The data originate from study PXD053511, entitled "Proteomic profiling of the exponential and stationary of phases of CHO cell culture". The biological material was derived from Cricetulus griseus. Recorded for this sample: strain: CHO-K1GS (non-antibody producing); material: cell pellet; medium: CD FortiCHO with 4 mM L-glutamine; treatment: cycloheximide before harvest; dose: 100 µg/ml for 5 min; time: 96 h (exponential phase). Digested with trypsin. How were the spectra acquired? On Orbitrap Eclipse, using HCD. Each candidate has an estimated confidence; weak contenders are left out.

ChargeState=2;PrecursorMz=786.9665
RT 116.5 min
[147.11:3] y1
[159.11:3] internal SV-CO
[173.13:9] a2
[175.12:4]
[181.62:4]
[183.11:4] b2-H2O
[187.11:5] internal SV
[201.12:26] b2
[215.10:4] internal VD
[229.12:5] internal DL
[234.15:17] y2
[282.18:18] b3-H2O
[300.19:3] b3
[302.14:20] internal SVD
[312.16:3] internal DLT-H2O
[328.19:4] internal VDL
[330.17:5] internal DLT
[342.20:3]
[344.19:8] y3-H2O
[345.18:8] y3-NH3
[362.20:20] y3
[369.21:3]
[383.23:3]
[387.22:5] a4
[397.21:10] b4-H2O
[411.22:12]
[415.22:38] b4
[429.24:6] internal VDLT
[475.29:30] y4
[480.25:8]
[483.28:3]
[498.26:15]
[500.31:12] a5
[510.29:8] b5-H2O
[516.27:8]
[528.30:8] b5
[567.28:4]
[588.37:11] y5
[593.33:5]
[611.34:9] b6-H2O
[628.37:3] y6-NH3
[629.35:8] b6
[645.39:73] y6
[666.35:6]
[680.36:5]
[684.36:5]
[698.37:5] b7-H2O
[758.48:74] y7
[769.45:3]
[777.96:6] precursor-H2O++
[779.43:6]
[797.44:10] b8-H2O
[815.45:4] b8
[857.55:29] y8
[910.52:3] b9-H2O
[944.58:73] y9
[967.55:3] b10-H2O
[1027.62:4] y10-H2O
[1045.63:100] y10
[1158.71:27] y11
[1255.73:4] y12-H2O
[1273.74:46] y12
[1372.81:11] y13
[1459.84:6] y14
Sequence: LSVDLTSVLGLLQSK
Confidence: 0.99
Competing matches: none
Modified residues: none
Intensity explained: 89%
Backbone bonds with an ion: 14 of 14
Residues whose order the peaks leave open: none